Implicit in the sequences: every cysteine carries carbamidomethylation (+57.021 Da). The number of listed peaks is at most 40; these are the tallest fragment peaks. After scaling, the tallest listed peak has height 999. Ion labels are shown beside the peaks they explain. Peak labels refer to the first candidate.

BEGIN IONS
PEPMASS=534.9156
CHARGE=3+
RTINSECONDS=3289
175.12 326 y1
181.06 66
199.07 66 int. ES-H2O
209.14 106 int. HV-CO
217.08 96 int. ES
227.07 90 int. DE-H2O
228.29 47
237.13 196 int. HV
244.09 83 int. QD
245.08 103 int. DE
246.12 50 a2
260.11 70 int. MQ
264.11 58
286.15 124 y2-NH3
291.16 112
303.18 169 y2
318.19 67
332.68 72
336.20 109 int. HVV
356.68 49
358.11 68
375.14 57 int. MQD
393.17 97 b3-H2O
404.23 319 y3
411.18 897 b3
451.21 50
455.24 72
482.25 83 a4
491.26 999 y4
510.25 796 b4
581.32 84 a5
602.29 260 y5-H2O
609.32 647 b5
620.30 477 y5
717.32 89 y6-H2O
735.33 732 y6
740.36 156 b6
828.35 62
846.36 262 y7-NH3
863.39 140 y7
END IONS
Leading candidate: SWHVVMQDESTQR
Confidence in the match: 99%
PTMs: none
Elemental formula: C67H103N21O23S
Theoretical neutral mass: 1601.7256 Da
Precursor error: -0.4 ppm
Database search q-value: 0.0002
Neutral mass: 1601.725 Da
Order taken from the database: S1-H3

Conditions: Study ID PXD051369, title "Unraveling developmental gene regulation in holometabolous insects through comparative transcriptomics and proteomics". The sample was taken from Bombyx mori. The sample: material: whole animal; time: egg, freshly laid (white); stage: egg. The digest was prepared with trypsin. Fragment spectra were generated by HCD and measured on Orbitrap Exploris 480.